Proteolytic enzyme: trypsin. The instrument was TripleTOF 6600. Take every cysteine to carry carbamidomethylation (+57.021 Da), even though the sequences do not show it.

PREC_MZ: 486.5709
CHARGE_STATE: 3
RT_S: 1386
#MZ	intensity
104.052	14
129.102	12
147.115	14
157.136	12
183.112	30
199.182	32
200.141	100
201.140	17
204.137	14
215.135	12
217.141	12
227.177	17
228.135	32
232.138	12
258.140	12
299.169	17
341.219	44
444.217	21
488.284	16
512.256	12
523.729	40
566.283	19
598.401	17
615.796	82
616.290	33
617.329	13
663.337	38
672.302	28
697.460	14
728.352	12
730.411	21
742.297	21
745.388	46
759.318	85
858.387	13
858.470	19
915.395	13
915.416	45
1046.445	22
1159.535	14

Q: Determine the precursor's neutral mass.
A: The neutral mass is 1456.691 Da, from (m/z − 1.00728) × 3.

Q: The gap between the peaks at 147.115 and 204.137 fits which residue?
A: With a residue mass of 57.021, glycine (G) matches the gap of 57.022.

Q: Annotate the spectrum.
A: 104.05 (imm M), 129.10 (y1-H2O), 147.12 (y1), 200.14 (a2), 204.14 (y2), 228.14 (b2), 299.17 (b3), 512.26 (y5), 523.73 (y10++), 615.80 (y12++), 663.34 (y13-H2O++), 742.30 (y7-NH3), 759.32 (y7), 858.39 (y8), 915.42 (y9), 1046.45 (y10), 1159.54 (y11)

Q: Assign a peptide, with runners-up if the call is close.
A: NLALMGVSCGNHGK
Confidence: 0.99